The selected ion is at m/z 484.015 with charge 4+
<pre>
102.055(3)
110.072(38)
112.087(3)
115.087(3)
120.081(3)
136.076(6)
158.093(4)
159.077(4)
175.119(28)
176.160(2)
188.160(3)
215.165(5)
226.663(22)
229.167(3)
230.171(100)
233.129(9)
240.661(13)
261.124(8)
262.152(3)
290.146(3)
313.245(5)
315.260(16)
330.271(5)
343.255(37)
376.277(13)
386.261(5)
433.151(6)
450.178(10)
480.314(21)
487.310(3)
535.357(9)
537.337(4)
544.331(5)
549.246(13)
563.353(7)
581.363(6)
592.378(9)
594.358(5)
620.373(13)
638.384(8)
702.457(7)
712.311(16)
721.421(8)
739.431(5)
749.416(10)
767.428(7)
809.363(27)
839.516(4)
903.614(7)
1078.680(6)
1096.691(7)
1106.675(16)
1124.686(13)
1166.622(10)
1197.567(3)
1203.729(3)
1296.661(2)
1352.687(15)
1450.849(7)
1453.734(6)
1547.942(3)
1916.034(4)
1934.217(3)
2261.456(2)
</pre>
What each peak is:
102.055 immonium E
110.072 immonium H
112.087 immonium R-NH3
136.076 immonium Y
158.093 y1-NH3
159.077 internal TG
175.119 y1
230.171 cleaved tag
233.129 internal PY-CO
240.661 b2++
261.124 internal PY
290.146 y2
315.260 a1
343.255 b1
433.151 y3-NH3
450.178 y3
480.314 b2
487.310 internal EK[TMT6plex]
544.331 internal GEK[TMT6plex]
549.246 y4
563.353 b3-H2O
581.363 b3
620.373 b4-H2O
638.384 b4
712.311 y5
739.431 a5
749.416 b5-H2O
767.428 b5
809.363 y6
1096.691 a6
1106.675 b6-H2O
1124.686 b6
1166.622 y7
1203.729 b7-H2O
1352.687 y9
1453.734 y10
Best candidate: [TMT6plex]-IHTGEK[TMT6plex]PYVC[Carbamidomethyl]DR
Reliability: 99%
Modifications: a TMT 6/10/11-plex tag on the N-terminus, a TMT 6/10/11-plex tag on K6 and carbamidomethylation on C10
Molecular formula: C79[13C]8H139N21[15N]2O24S
Monoisotopic mass: 1932.0293 Da
Matched intensity: 76%
Cleavages seen: 11 of 11
Measured neutral mass: 1932.031 Da

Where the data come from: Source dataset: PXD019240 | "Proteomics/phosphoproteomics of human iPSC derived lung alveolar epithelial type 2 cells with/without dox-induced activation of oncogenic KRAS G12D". Source species: Homo sapiens. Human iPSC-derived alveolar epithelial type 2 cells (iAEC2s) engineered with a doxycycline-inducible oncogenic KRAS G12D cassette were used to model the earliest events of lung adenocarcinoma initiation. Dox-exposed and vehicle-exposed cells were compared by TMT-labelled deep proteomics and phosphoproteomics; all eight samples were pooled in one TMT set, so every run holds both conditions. Proteins were subjected to digestion with trypsin. The measurements were made on Q Exactive HF-X. Where isotope peaks gave a fragment's charge, it was converted to its singly charged m/z.